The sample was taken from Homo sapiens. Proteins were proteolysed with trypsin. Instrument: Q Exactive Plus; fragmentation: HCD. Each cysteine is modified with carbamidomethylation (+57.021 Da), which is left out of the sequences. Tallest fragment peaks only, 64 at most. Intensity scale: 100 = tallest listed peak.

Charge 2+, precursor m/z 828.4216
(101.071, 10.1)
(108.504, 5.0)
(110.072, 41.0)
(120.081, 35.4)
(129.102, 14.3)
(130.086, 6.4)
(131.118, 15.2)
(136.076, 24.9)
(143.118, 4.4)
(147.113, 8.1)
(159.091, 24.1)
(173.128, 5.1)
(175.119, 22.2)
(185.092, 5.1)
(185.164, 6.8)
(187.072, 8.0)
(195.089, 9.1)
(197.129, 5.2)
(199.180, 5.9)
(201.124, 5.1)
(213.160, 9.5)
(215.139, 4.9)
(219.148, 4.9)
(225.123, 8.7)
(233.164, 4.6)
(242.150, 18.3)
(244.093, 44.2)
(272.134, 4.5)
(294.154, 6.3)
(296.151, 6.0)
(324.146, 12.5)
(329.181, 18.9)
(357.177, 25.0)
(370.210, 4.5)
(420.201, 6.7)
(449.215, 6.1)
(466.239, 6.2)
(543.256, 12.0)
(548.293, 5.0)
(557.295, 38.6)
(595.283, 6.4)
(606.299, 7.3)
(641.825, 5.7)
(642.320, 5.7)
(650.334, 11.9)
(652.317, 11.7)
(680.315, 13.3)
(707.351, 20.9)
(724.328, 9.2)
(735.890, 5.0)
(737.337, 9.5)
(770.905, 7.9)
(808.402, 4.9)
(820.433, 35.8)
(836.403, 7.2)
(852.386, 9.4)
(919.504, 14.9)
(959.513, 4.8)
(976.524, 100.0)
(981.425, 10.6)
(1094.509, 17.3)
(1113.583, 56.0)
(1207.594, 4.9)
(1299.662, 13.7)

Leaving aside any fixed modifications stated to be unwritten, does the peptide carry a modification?
Negative.

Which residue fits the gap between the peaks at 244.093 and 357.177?
Measured gap 113.084 versus residue mass 113.084: a match to leucine or isoleucine (L/I).

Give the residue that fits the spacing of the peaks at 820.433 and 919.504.
The separation is 99.071, consistent with valine (V) at residue mass 99.068.

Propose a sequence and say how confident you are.
1. DAGLWHGVLTSVMNR: very strong, 99%

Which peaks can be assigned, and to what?
110.072	immonium H
159.091	immonium W
175.119	y1
185.164	int. VL-CO
187.072	b2
195.089	int. HG
197.129	int. LT-H2O
213.160	int. VL
215.139	int. LT
244.093	b3
272.134	y2-NH3
294.154	int. HGV
296.151	int. WH-CO
324.146	int. WH
329.181	a4
357.177	b4
420.201	y3
466.239	b9-H2O²⁺
543.256	b5
548.293	y10-H2O²⁺
557.295	y10²⁺
606.299	y5
641.825	y11-NH3²⁺
650.334	y11²⁺
652.317	a6
680.315	b6
707.351	y6
737.337	b7
770.905	y14²⁺
820.433	y7
836.403	b8
919.504	y8
976.524	y9
1113.583	y10
1299.662	y11
Probable second peptide in the scan: LQQLFNHTM[+15.9949]FILEQEEYQR/3 at m/z 828.41, with b2 242.150, b3 370.210, y4 595.283, y5 724.328, y6 852.386, y7 981.425, y8 1094.509, y9 1207.594